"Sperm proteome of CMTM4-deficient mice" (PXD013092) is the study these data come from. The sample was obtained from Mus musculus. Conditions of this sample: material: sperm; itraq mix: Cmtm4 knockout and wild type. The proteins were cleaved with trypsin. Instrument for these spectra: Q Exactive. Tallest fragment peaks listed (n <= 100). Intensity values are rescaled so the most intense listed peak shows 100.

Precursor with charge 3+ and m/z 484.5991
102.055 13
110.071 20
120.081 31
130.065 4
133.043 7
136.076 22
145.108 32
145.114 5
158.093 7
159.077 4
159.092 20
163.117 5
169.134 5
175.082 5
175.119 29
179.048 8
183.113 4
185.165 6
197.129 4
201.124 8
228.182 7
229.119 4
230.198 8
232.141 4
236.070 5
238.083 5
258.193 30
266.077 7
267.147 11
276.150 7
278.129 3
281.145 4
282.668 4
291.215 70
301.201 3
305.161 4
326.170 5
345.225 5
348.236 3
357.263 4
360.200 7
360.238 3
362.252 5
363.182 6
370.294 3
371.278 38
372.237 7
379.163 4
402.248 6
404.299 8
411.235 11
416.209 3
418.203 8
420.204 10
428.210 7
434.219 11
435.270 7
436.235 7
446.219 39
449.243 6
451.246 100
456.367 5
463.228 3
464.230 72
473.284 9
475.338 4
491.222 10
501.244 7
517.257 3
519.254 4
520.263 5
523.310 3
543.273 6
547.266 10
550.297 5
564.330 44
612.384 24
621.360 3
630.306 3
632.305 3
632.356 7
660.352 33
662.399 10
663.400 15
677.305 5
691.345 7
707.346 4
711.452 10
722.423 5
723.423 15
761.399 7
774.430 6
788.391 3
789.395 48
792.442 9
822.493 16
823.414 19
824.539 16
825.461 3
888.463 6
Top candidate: (itraq4)-MSTPVEVLC(cam)K(itraq4) [near certain]
Modifications: an iTRAQ 4-plex tag on the N-terminus, carbamidomethylation on C9 and an iTRAQ 4-plex tag on K10
Precursor mass error: -0.9 ppm
Intensity explained: 48%
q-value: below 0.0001
Source protein: Casein kinase I isoform alpha (Csnk1a1, Q8BK63)
Protein's organism: Mus musculus
Order not fixed by the main ion series: P4-V5
Matched peaks: immonium E = 102.055, immonium C(cam) = 133.043, tag ion = 145.108, int(PV-CO) = 169.134, int(PV) = 197.129, int(VE-CO) = 201.124, int(VE) = 229.119, b1 = 276.150, y3 2+ = 282.668, y1 = 291.215, int(PVE) = 326.170, b2 = 363.182, y2-NH3 = 434.219, a3 = 436.235, b3-H2O = 446.219, y2 = 451.246, b3 = 464.230, b4-H2O = 543.273, y3 = 564.330, a5 = 632.356, b5 = 660.352, y4 = 663.400, a6 = 761.399, y5-H2O = 774.430, b6 = 789.395, y5 = 792.442, b7 = 888.463